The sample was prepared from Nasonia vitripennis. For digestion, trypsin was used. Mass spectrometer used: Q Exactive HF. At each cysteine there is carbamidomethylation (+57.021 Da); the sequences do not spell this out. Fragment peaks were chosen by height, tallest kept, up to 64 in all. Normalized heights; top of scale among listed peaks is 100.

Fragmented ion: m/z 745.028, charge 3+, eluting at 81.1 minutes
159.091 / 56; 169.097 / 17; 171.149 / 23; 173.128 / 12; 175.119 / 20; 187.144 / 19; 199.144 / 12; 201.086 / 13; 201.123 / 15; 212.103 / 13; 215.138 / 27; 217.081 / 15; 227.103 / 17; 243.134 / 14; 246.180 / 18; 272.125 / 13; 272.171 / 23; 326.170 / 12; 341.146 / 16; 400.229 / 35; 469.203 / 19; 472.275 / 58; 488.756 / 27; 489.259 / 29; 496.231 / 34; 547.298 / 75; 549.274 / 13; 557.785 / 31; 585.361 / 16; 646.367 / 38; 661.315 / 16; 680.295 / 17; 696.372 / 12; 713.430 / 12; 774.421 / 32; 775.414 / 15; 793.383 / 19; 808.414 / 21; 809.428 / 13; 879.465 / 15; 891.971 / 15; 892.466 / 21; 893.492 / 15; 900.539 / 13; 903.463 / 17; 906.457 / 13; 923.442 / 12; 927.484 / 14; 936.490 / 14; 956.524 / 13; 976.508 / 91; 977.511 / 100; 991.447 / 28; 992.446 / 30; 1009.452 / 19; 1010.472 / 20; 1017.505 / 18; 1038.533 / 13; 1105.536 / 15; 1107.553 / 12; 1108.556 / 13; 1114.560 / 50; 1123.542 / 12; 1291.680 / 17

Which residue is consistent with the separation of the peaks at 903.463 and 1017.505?
Gap of 114.042 observed, consistent with residue mass 114.043 for asparagine (N).

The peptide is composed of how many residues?
20 amino acid residues.

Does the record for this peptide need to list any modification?
No modifications to list.

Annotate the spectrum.
175.119 y1, 272.171 y2, 400.229 y4, 547.298 y5, 646.367 y6, 774.421 y7, 903.463 y8, 1017.505 y9, 1114.560 y10, 557.785 y10++, 243.134 b2, 661.315 b6, 549.274 y10-NH3++, 215.138 a2, 272.125 AEA internal, 341.146 EPN internal, 469.203 PNEQ internal

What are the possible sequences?
ELAEAFLSEEPNEQVFGAPR, 0.99
Probable co-eluting peptide: QADHDLIESLMPAIQQEYK/3 at m/z 743.70, with 680.295 b6, 793.383 b7, 808.414 y6, 976.508 y8, 1009.452 b9, 1107.553 y9